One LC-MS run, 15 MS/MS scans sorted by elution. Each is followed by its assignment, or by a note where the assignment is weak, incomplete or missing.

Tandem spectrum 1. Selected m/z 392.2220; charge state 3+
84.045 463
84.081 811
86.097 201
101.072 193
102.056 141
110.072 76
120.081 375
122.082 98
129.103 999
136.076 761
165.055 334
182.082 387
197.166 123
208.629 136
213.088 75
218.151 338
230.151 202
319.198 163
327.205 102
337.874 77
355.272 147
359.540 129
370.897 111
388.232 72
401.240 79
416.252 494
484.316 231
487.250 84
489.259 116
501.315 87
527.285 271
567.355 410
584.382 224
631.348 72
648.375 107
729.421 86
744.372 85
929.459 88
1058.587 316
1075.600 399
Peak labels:
  218.15 y2 +KA
  319.20 y3 +T
  416.25 y4 +P
  208.63 y4^2
  355.27 b3 +KLL
  484.32 b4 +E
  631.35 b5 +M[+15.9949]
  527.29 y5-17
  567.36 b5-64
  327.21 PTK internal
  84.05 imm E-18
  84.08 imm K-17
  86.10 imm L/I
  101.07 imm Q
  102.06 imm E
First choice: KLLEM[+15.9949]QPTKA
Confidence in the match: 99%
Could also be: nothing close
Error: +1.2 ppm; Neutral mass: 1173.644 Da

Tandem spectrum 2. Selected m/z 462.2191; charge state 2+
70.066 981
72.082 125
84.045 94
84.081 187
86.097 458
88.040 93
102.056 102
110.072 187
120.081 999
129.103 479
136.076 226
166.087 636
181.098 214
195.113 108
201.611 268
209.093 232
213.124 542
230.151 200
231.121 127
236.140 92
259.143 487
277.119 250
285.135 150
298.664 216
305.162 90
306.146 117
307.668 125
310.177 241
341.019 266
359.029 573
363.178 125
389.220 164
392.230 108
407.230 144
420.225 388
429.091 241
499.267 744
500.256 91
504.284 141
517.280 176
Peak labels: no assignments
First choice: no reliable match
Neutral mass: 922.424 Da

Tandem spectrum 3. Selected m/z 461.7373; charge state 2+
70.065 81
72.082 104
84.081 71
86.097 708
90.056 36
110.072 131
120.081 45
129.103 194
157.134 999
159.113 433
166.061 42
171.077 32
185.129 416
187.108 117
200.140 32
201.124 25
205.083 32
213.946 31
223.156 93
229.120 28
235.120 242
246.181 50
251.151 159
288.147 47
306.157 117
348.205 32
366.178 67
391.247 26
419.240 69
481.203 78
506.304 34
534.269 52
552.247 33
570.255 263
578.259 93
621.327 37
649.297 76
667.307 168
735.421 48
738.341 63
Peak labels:
  90.06 y1 +A
  205.08 y2 +D
  570.26 y5 +HLD
  667.31 y6 +P
  738.34 y7 +A
  185.13 b2 +AL
  552.25 y5-18
  649.30 y6-18
  157.13 a2
  201.12 LD-28 internal
  223.16 HL-28 internal
  229.12 LD internal
  235.12 PH internal
  251.15 HL internal
  306.16 APH internal
  348.21 PHL internal
  366.18 HLD internal
  419.24 LAPH internal
  481.20 HLDD internal
  578.26 PHLDD internal
  70.07 imm P
  86.10 imm L/I
  110.07 imm H
First choice: ALAPHLDDA
Confidence in the match: 90%
Could also be: nothing close
Error: +4.8 ppm; Neutral mass: 921.460 Da

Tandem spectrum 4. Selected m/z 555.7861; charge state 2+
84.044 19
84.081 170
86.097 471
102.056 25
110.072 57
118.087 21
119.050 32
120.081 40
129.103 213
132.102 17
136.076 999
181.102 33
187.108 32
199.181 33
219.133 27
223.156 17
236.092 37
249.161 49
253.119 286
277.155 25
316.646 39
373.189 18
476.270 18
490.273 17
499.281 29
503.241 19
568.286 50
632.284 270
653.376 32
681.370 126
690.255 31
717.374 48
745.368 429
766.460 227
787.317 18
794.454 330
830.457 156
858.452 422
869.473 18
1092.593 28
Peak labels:
  253.12 y2 +YA
  503.24 b4
  632.28 b5 +E
  316.65 b5^2
  745.37 b6 +L
  373.19 b6^2
  858.45 b7 +L
  568.29 b5-64
  681.37 b6-64
  794.45 b7-64
  717.37 a6
  830.46 a7
  249.16 LY-28 internal
  277.16 LY internal
  84.04 imm E-18
  86.10 imm L/I
  102.06 imm E
  136.08 imm Y
First choice: RM[+15.9949]QAELLYA
Confidence in the match: 98%
Could also be: nothing close
Error: +3.3 ppm; Neutral mass: 1109.558 Da

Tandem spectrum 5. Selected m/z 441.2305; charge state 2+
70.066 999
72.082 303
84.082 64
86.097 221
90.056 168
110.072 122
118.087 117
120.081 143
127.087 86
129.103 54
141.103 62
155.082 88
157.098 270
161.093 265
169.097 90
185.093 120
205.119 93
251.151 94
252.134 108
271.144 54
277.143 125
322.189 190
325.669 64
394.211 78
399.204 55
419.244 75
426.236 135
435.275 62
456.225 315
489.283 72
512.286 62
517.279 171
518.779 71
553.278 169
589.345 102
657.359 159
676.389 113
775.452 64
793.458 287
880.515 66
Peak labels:
  90.06 y1 +A
  161.09 y2 +A
  426.24 y5 +PPA
  399.20 b4
  456.23 b5 +G
  553.28 b6 +P
  252.13 GPP internal
  517.28 PPGPPA internal
  70.07 imm P
  120.08 imm F
First choice: FGPPGPPAAA
Confidence in the match: 90%
Could also be: nothing close
Error: +2.4 ppm; Neutral mass: 880.446 Da

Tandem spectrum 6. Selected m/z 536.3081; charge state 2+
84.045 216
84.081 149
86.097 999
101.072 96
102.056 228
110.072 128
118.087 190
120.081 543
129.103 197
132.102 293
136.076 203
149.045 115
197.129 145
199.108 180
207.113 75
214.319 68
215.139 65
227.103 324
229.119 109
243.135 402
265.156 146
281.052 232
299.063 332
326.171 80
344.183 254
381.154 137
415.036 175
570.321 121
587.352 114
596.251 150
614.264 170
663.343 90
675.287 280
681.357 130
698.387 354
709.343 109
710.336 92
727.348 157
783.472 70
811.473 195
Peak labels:
  132.10 y1 +L
  570.32 b5
  698.39 b6 +Q
  811.47 b7 +L
  243.14 y2-18
  681.36 b6-17
  783.47 a7
  84.05 imm E-18
  84.08 imm K-17
  86.10 imm L/I
  101.07 imm Q
  102.06 imm E
First choice: KLQEAQLEL
Confidence in the match: 85%
Could also be: nothing close
Error: +4.2 ppm; Neutral mass: 1070.602 Da

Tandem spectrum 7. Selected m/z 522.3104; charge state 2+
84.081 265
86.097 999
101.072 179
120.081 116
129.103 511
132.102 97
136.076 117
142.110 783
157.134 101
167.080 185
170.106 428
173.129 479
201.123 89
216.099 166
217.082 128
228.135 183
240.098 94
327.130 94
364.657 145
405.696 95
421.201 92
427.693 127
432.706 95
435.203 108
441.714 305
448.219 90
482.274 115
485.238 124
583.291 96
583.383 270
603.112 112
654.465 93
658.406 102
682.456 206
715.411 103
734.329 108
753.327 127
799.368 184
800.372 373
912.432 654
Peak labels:
  583.38 b5
  682.46 b6 +V
  216.10 y2-18
  217.08 y2-17
  84.08 imm K-17
  86.10 imm L/I
  101.07 imm Q
First choice: KLLDLVQQS
Confidence in the match: 45%
Could also be: nothing close
Neutral mass: 1042.606 Da

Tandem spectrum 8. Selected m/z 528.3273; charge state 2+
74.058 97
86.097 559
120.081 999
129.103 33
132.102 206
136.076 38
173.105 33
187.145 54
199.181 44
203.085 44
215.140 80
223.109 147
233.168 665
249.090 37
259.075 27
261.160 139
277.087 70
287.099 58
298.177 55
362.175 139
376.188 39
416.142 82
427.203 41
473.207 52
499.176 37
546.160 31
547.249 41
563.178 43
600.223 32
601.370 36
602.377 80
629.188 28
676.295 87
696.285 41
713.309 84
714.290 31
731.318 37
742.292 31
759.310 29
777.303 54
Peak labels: no assignments
First choice: no confident match
Neutral mass: 1054.640 Da

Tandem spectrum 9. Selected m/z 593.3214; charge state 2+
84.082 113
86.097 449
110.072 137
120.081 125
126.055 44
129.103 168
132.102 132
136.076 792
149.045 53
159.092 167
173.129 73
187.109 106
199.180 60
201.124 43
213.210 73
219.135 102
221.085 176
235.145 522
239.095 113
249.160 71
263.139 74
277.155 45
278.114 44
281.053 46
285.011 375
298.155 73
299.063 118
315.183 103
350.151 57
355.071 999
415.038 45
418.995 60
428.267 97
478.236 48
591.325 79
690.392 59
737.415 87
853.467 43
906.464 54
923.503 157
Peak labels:
  132.10 y1 +I
  219.14 y2 +S
  737.42 y6
  923.50 y7 +W
  263.14 b2 +VY
  690.39 b5 +WKI
  853.47 b6 +Y
  201.12 y2-18
  478.24 y4-18
  906.46 y7-17
  235.15 a2
  249.16 IY-28 internal
  277.16 IY internal
  278.11 YN internal
  315.18 WK internal
  350.15 YW internal
  428.27 WKI internal
  84.08 imm K-17
  86.10 imm L/I
  136.08 imm Y
  159.09 imm W
First choice: VYWKIYNSI
Confidence in the match: 95%
Could also be: nothing close
Error: +4.4 ppm; Neutral mass: 1184.628 Da

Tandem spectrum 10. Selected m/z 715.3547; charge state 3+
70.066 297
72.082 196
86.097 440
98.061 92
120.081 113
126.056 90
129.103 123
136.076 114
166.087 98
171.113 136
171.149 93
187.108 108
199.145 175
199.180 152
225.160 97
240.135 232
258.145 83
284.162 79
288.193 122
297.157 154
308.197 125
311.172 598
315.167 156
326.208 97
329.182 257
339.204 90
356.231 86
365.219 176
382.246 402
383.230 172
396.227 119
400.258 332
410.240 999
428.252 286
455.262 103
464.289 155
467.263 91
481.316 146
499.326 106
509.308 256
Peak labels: no assignments
First choice: no reliable match
Neutral mass: 2143.042 Da

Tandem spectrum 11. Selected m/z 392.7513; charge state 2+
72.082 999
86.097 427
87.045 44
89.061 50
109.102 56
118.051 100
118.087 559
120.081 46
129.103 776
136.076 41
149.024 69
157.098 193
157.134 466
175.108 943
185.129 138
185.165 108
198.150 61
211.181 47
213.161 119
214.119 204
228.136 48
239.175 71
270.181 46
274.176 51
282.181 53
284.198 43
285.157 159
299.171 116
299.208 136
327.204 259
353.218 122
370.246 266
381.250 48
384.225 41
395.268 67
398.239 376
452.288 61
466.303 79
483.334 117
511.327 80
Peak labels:
  118.09 y1 +V
  175.11 y2 +G
  274.18 y3 +V
  185.13 b2 +AL
  299.17 b4 +GG
  398.24 b5 +V
  511.33 b6 +L
  157.10 y2-18
  157.13 a2
  370.25 a5
  483.33 a6
  185.17 VL-28 internal
  213.16 VL internal
  214.12 GGV internal
  228.14 LGG internal
  270.18 GVL internal
  327.20 LGGV internal
  72.08 imm V
  86.10 imm L/I
First choice: ALGGVLVGV
Confidence in the match: 70%
Could also be: IGGVIAVGV, 20%
Another sequence also explains some of the peaks.
Neutral mass: 783.488 Da

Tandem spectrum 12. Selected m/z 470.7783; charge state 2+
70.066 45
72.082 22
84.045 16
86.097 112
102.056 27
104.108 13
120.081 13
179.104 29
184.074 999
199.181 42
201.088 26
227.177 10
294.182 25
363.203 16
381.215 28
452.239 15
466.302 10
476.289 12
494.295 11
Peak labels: no assignments
First choice: unidentified
Neutral mass: 939.542 Da

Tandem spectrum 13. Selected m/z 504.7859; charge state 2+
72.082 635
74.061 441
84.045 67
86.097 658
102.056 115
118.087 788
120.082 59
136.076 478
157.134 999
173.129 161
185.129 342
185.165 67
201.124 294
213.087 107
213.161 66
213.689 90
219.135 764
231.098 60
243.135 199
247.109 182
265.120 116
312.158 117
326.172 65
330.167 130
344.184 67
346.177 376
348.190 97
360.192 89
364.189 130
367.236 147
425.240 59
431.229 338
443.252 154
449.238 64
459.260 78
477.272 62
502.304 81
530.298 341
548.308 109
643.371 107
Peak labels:
  118.09 y1 +V
  219.14 y2 +T
  185.13 b2 +AL
  348.19 b3 +Y
  449.24 b4 +T
  548.31 b5 +V
  201.12 y2-18
  330.17 y3-18
  443.25 y4-18
  431.23 b4-18
  530.30 b5-18
  643.37 b6-18
  157.13 a2
  185.17 VI-28 internal
  213.09 ET-18 internal
  213.16 VI internal
  231.10 ET internal
  243.14 IE internal
  247.11 YT-18 internal
  265.12 YT internal
  326.17 IET-18 internal
  344.18 IET internal
  346.18 YTV-18 internal
  364.19 YTV internal
  477.27 LYTV internal
  72.08 imm V
  74.06 imm T
  84.05 imm E-18
  86.10 imm L/I
  102.06 imm E
  136.08 imm Y
First choice: ALYTVIETV
Confidence in the match: 95%
Could also be: nothing close
Error: +3.3 ppm; Neutral mass: 1007.557 Da

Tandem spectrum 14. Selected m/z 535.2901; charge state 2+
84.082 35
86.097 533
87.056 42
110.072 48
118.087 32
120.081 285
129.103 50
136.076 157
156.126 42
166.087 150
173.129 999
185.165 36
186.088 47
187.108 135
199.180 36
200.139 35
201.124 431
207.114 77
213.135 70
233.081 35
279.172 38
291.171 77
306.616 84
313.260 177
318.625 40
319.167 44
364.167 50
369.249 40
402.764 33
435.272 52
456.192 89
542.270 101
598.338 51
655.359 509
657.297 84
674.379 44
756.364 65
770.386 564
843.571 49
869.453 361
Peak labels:
  435.27 y3 +FRL
  598.34 y4 +Y
  655.36 y5 +G
  770.39 y6 +D
  869.45 y7 +V
  201.12 b2 +SL
  173.13 a2
  86.10 imm L/I
  120.08 imm F
  136.08 imm Y
First choice: SLVDGYFRL
Confidence in the match: 95%
Could also be: nothing close
Error: +4.9 ppm; Neutral mass: 1068.566 Da

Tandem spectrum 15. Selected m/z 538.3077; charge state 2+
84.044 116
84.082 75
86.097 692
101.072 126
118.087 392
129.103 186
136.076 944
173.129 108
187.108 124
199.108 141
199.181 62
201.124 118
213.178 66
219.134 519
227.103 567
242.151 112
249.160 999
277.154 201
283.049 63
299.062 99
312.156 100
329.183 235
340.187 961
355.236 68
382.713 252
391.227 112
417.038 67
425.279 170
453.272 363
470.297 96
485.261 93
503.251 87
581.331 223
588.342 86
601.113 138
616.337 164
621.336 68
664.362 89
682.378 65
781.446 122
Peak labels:
  118.09 y1 +V
  219.13 y2 +T
  277.15 b2 +YL
  503.25 b4 +PE
  616.34 b5 +L
  201.12 y2-18
  329.18 y3-18
  781.45 y7-18
  249.16 a2
  588.34 a5
  199.11 PE-28 internal
  227.10 PE internal
  242.15 LQ internal
  340.19 LPE internal
  355.24 LLQ internal
  453.27 LPEL internal
  581.33 PELLQ internal
  682.38 PELLQT internal
  84.04 imm E-18
  86.10 imm L/I
  101.07 imm Q
  136.08 imm Y
First choice: YLPELLQTV
Confidence in the match: 95%
Could also be: nothing close
Error: +4.4 ppm; Neutral mass: 1074.601 Da

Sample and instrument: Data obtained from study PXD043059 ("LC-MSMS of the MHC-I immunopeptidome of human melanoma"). Species of origin: Homo sapiens. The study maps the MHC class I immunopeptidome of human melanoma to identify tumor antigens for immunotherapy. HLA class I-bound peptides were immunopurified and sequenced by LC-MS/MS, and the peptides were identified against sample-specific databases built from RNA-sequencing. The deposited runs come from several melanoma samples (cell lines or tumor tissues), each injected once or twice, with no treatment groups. Recorded for this sample: extract: MHC class I immunoprecipitated peptides. Digestion: none; peptides measured without protease treatment. The spectra were recorded on orbitrap.